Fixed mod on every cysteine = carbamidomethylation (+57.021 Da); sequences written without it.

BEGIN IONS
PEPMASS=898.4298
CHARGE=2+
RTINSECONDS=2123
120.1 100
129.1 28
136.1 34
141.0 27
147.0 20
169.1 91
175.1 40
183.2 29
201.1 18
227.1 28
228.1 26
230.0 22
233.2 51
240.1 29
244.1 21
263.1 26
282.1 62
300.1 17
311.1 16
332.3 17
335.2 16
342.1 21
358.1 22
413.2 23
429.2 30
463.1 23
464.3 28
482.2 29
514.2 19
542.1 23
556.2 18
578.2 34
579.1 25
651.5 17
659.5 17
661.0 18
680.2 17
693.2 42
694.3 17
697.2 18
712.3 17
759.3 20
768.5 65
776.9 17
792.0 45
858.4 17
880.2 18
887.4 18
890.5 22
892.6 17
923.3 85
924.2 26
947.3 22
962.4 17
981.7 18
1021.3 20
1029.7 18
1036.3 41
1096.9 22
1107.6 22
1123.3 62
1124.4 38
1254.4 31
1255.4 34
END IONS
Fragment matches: 175.1 y1, 335.2 y2, 463.1 y3, 578.2 y4, 693.2 y5, 792.0 y6, 923.3 y7, 1036.3 y8, 1123.3 y9, 1254.4 y10, 768.5 y13++, 358.1 b3, 429.2 b4, 542.1 b5, 233.2 a2, 514.2 a5, 694.3 y5 13C, 924.2 y7 13C, 1124.4 y9 13C
Sequence: FLPALMSLMVDDQCR
Reliability: firm
PTMs: only the fixed ones; Precursor mass error: -0.9 ppm; From protein: Negative elongation factor B (NELF-B, Q9Y113); Observed mass: 1794.845 Da

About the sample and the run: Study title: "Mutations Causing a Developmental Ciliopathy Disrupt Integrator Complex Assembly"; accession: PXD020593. The study's record names Drosophila melanogaster and Homo sapiens. Experimental condition: strain: S2. Protease used: trypsin. The spectra were recorded on Orbitrap Fusion. Fragment m/z values are accurate only to about 0.5.